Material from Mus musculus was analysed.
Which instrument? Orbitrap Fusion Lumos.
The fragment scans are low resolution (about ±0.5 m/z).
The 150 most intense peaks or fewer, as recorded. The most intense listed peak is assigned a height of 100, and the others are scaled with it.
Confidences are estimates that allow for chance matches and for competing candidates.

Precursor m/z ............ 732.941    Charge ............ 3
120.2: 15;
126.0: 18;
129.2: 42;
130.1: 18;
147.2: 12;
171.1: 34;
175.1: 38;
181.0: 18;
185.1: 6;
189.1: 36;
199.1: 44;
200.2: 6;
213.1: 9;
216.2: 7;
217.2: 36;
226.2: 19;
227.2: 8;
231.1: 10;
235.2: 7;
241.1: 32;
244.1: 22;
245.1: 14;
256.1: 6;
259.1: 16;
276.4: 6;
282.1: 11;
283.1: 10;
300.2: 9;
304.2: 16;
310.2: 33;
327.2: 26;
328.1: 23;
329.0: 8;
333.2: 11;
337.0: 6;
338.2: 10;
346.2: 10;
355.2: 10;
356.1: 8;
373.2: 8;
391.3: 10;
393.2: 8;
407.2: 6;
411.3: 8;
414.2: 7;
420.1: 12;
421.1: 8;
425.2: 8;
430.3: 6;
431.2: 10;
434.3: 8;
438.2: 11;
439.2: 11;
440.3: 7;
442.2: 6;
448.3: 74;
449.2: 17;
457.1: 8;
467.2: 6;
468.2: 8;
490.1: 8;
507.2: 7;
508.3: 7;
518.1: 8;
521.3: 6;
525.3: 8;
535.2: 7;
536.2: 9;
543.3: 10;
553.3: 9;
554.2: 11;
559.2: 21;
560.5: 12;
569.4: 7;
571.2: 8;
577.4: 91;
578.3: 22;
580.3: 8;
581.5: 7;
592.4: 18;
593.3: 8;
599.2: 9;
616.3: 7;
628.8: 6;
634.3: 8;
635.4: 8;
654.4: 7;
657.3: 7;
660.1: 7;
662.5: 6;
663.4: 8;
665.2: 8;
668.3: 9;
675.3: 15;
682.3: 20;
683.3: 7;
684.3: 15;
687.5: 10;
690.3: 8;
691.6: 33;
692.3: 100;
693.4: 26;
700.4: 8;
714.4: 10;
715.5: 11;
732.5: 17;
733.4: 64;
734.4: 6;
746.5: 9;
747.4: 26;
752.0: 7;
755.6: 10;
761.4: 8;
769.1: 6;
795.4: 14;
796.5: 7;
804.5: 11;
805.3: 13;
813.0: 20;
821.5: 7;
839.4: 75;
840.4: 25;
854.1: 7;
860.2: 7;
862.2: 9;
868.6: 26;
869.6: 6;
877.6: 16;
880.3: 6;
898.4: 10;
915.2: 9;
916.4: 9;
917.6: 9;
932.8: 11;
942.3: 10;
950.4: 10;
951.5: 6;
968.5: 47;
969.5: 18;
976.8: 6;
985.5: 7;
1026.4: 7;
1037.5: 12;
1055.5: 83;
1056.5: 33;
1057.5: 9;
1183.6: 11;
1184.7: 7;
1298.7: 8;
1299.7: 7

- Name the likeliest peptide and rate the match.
  ESEENET[Phospho]DKSEFDEGSER
Est. probability: 0.98
Other candidates: none

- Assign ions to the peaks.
  120.2 is immonium F; 175.1 is y1; 189.1 is a2; 199.1 is b2-H2O; 217.2 is b2; 304.2 is y2; 346.2 is b3; 391.3 is y3; 430.3 is y4-H2O; 431.2 is y4-NH3; 448.3 is y4; 449.2 is y4 isotope; 571.2 is b5-H2O; 577.4 is y5; 578.3 is y5 isotope; 592.4 is y10^2; 675.3 is y6-NH3; 690.3 is a6 or y17^3; 691.6 is y12-H3PO4^2; 692.3 is y6; 693.4 is y6 isotope; 813.0 is y14-H3PO4^2; 839.4 is y7; 840.4 is y7 isotope; 862.2 is y14^2; 877.6 is y15-H3PO4^2; 898.4 is b16-H3PO4^2; 916.4 is b8-H3PO4; 950.4 is y8-H2O; 968.5 is y8; 969.5 is y8 isotope; 985.5 is y17-H3PO4^2; 1055.5 is y9; 1056.5 is y9 isotope; 1183.6 is y10; 1184.7 is y10 isotope; 1298.7 is y11; 1299.7 is y11 isotope

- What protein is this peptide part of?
  17S U2 SnRNP complex component HTATSF1 (Htatsf1, Q8BGC0), residues 589 to 606.

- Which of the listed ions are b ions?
  b2 and b3.

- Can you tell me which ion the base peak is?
  The m/z 692.3 peak is y6, meaning the last 6 residues (DEGSER), charge 1+.

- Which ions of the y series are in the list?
  y1, y2, y3, y4, y5, y6, y7, y8, y9, y10, y11 and y14.